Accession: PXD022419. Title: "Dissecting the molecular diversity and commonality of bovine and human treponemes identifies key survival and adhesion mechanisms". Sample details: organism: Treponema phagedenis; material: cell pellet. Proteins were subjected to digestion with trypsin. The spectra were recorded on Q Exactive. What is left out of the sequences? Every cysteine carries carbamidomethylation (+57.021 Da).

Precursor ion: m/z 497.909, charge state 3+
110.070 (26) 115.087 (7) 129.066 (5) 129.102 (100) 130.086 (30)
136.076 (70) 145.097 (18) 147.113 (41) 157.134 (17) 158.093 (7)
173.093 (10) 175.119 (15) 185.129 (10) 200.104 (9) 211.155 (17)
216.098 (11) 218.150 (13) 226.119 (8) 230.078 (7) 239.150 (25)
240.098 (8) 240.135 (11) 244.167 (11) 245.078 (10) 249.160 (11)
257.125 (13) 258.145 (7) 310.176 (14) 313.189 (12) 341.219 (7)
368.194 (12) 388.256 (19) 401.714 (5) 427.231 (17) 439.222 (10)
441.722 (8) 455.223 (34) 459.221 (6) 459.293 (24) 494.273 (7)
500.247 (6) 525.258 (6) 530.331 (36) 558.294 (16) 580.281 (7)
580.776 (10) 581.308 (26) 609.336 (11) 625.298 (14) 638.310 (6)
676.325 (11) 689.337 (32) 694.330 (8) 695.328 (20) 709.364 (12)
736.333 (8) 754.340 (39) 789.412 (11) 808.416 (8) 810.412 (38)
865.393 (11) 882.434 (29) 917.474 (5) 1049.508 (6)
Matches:
- TAQQAADEM[Oxidation]AAGLAK: high, 99%
Calculated mass: 1490.7035 Da
Intensity explained: 28%
Backbone bonds with an ion: 7 of 14
From protein: Probable sugar-binding periplasmic protein (FUT82_15225, A0A0B7GUY2)
Stretches of unproven order: T1-A2, Q3-A5, A6-M9, G12-L13
Fragment annotation: 129.102 (y1-H2O); 130.086 (y1-NH3); 145.097 (a2); 147.113 (y1); 173.093 (b2); 218.150 (y2); 388.256 (y4); 459.293 (y5); 500.247 (b5); 530.331 (y6)